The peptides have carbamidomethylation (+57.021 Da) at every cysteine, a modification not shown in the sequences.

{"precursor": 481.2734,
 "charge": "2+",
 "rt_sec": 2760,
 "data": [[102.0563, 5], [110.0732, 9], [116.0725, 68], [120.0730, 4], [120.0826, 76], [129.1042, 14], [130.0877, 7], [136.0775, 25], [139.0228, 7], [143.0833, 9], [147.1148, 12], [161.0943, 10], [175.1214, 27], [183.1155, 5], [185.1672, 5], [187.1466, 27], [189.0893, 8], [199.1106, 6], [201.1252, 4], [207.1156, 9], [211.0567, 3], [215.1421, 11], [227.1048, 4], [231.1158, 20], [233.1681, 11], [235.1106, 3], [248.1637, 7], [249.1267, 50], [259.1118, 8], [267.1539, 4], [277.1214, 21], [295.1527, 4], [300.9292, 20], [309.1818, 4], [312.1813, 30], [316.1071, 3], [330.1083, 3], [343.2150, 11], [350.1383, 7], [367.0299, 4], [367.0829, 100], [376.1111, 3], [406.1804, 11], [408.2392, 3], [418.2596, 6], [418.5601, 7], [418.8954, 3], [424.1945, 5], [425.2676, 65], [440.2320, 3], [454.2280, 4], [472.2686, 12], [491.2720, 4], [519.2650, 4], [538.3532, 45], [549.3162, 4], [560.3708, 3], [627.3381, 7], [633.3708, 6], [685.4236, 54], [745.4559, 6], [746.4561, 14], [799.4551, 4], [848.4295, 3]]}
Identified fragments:
* 175.1214 = y1
* 312.1813 = y2
* 425.2676 = y3
* 538.3532 = y4
* 685.4236 = y5
* 343.2150 = y5 2+
* 277.1214 = b2
* 424.1945 = b3
* 295.1527 = y2-NH3
* 408.2392 = y3-NH3
* 259.1118 = b2-H2O
* 406.1804 = b3-H2O
* 519.2650 = b4-H2O
* 102.0563 = a1
* 249.1267 = a2
* 472.2686 = prec-H2O 2+
* 110.0732 = H immonium
* 120.0826 = F immonium
Candidates, best first:
  EFFILHR (99%)
Calculated monoisotopic mass: 960.5181 Da
Error: +14.7 ppm
Intensity explained: 47%
Precursor neutral mass: 960.532 Da
Order not shown by the fragments: E1-F2

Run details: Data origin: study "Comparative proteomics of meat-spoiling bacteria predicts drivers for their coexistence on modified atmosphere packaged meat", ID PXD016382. Sample conditions: material: bacterial cells; medium: meat simulation medium; time: exponential growth phase. The protease used was trypsin. Instrument = Q Exactive HF-X; fragmentation = HCD.